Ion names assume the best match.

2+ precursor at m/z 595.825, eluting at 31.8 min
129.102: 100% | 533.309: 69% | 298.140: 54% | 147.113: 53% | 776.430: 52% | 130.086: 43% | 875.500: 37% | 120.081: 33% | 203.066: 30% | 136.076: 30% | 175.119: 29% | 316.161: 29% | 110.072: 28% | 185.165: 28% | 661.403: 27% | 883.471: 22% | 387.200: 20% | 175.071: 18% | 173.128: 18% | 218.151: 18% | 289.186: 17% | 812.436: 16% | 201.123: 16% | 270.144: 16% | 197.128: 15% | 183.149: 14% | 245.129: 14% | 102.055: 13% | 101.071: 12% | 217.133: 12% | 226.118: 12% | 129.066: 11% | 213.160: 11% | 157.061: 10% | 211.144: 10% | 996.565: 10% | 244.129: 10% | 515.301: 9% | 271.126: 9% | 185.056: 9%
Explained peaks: 129.102 y1-H2O; 533.309 y5; 298.140 b3-H2O; 147.113 y1; 776.430 y7; 130.086 y1-NH3; 875.500 y8; 120.081 Imm-F; 203.066 b2; 185.165 internal-LV-CO; 661.403 y6; 387.200 internal-PFAA; 175.071 a2; 218.151 y2; 289.186 y3; 201.123 y2-NH3; 245.129 internal-PF; 217.133 internal-PF-CO; 213.160 internal-LV; 244.129 internal-DK; 185.056 b2-H2O
Top candidate: N[Deamidated]SLVDKPFAAK
Certainty: almost certain
Intensity explained: 68%
Bonds covered: 8 of 10
Protein's organism: Homo sapiens
Residues whose order the peaks leave open: N1-S2, P7-F8

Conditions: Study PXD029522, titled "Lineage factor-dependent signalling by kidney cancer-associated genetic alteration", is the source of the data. The origin of the sample is Homo sapiens. Experimental condition: material: cells; health: clear cell renal cell carcinoma; treatment: anti-HIF2A pull-down. The digesting enzyme was trypsin. Peptides were fragmented with HCD and the spectra were recorded on Q Exactive.